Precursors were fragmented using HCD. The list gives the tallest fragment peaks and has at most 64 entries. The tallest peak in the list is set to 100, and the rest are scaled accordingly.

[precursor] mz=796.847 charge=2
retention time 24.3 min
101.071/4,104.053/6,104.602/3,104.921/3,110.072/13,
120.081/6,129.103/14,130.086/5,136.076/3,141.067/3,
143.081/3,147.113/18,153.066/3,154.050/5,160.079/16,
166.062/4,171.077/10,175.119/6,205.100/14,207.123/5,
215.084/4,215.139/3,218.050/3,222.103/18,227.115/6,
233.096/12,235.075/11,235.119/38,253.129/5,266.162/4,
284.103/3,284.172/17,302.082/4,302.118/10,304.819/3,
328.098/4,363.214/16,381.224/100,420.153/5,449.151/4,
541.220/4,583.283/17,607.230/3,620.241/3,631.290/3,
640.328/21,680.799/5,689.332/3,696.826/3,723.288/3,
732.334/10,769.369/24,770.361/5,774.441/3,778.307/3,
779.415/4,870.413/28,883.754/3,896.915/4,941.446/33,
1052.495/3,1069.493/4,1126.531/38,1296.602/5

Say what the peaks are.
ion	m/z
y1 +K	147.113
y2 +H	284.172
y3 +P	381.224
y5 +SD	583.283
y6 +W	769.369
y7 +T	870.413
y8 +A	941.446
y9 +Q	1069.493
y10 +G	1126.531
y12++ +SM(ox)	680.799
b2 +MT	233.096
b7	723.288
y1-H2O	129.103
y1-NH3	130.086
y2-H2O	266.162
y3-H2O	363.214
y9-NH3	1052.495
y12-CH4SO	1296.602
b2-H2O	215.084
b3-H2O	302.118
b4-H2O	449.151
a2	205.100
PH-CO internal	207.123
SM(ox) internal	235.075
PH internal	235.119
SM(ox)GQ internal	420.153
imm. Q	101.071
imm. M	104.053
imm. H	110.072

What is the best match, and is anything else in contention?
1) MTSM(ox)GQATWSDPHK	0.99